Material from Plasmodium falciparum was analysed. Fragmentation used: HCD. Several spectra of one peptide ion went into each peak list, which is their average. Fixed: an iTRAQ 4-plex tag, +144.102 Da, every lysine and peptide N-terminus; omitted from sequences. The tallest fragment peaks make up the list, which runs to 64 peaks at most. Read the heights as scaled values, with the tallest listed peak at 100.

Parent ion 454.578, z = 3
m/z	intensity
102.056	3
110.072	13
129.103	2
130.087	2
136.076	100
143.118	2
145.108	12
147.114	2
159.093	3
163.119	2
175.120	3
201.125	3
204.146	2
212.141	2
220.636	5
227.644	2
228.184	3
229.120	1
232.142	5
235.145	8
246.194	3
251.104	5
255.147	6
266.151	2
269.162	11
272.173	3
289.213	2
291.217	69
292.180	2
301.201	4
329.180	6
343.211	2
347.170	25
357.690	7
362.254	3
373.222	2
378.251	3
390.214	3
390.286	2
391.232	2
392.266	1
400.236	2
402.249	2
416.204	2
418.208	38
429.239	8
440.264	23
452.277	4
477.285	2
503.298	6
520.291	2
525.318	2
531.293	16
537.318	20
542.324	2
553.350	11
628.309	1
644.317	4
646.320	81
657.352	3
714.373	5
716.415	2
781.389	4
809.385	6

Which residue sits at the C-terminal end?
Lysine (K).

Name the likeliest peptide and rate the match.
SDALDYVYK
ID confidence: 99%
Competing matches: n/a

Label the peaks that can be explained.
{"immonium Y": 136.076, "cleaved tag": 145.108, "LD-CO internal": 201.125, "a1": 204.146, "y2(2+)": 227.644, "LD internal": 229.120, "b1": 232.142, "y1": 291.217, "b2": 347.170, "a3": 390.214, "b3": 418.208, "a4": 503.298, "b4": 531.293, "y3": 553.350, "b5-H2O": 628.309, "b5": 646.320, "y4": 716.415, "a6": 781.389, "b6": 809.385}

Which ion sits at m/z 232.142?
mz=232.142; ion=b1; description=the first residue (S), charge 1+

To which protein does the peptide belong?
DNA/RNA-binding protein ALBA2 (ALBA2, Q8IDN4), residues 21 to 29.

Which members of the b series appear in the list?
b1, b2, b3, b4, b5 and b6.